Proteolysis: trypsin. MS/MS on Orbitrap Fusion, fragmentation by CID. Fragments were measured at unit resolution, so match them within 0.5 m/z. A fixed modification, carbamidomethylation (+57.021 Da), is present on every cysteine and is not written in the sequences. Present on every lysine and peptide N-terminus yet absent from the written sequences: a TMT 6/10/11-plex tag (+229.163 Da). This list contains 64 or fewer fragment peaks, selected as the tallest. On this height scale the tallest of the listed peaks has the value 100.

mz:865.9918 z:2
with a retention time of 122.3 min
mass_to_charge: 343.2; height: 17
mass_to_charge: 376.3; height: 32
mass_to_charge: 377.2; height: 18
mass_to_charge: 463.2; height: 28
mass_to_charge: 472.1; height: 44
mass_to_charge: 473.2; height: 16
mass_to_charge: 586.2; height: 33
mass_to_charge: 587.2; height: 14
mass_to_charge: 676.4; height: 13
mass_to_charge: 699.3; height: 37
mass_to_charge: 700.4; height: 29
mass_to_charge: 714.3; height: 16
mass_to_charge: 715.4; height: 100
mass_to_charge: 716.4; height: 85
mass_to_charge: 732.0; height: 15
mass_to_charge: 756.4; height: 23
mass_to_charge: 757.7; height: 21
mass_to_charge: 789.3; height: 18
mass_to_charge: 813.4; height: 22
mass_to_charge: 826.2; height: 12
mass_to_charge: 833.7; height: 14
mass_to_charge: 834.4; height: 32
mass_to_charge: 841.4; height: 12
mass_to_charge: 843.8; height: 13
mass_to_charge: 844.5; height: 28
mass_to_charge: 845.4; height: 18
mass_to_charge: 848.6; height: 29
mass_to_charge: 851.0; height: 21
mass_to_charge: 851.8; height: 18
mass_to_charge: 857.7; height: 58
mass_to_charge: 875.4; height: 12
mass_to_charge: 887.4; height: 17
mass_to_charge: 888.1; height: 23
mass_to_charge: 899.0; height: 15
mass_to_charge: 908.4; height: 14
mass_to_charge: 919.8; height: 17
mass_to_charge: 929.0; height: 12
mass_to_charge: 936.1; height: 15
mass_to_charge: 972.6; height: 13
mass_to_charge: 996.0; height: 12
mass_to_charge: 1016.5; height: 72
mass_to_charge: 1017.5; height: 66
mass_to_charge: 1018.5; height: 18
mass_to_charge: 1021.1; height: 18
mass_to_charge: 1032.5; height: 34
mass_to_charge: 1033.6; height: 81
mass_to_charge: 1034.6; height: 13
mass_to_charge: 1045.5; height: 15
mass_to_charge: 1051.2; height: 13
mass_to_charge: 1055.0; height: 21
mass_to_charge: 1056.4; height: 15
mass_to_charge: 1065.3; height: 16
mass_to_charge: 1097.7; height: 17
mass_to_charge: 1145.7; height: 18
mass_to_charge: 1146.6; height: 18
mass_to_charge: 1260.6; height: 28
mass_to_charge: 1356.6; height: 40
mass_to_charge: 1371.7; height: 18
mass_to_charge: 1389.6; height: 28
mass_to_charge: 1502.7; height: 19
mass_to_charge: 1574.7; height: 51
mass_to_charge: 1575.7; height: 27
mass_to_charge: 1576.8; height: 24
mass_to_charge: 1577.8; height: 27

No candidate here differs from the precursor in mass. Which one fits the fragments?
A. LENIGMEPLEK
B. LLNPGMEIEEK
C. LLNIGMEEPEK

The peptide is LENIGMEPLEK (A).

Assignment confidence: very high, 99%
Peak identities: 376.3 y1, 715.4 y4, 844.5 y5, 1032.5 y7, 1145.7 y8, 343.2 b1, 472.1 b2, 586.2 b3, 699.3 b4, 756.4 b5, 887.4 b6, 1016.5 b7, 1371.7 y10-17, 473.2 b2 isotope, 587.2 b3 isotope, 845.4 y5 isotope